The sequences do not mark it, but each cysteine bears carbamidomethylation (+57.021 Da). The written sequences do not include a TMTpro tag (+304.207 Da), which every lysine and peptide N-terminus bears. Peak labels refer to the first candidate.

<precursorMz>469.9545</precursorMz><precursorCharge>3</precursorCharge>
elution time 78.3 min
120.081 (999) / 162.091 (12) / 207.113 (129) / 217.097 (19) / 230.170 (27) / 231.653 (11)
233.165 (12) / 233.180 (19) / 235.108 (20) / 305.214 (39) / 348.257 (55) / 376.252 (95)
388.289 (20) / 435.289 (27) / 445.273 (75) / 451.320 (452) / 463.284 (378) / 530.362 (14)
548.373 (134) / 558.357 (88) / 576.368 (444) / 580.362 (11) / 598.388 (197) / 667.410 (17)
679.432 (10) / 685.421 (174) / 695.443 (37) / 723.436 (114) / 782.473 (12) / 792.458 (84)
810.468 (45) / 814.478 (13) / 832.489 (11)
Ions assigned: 120.081: Imm-F, 451.320: y(1), 576.368: b(3), 463.284: b(2), 598.388: y(2), 685.421: y(3), 548.373: a(3), 207.113: FS-CO internal, 723.436: b(4), 376.252: b(1), 558.357: b(3)-H2O, 792.458: b(5)-H2O, 445.273: b(2)-H2O, 348.257: a(1), 810.468: b(5), 305.214: cleaved tag, 695.443: a(4), 435.289: a(2), 235.108: FS internal, 217.097: FS-H2O internal, 667.410: y(3)-H2O, 814.478: y(4)-H2O, 782.473: a(5), 832.489: y(4)
Top candidate: ASLFSFK
Confidence: 99%
Formula: C55[13C]14H108N10[15N]4O16
Explained intensity: 96%
Bond coverage: 6 of 6
Neutral mass: 1406.842 Da
Stretches of unproven order: none

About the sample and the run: This one is from Rattus norvegicus. Sample details: material: hippocampus; time: aged (70 weeks old at start); tmt mix: ethanol gavage and water gavage rats; fraction: 1. The proteins were cleaved with trypsin. Instrument for these spectra: Q Exactive HF.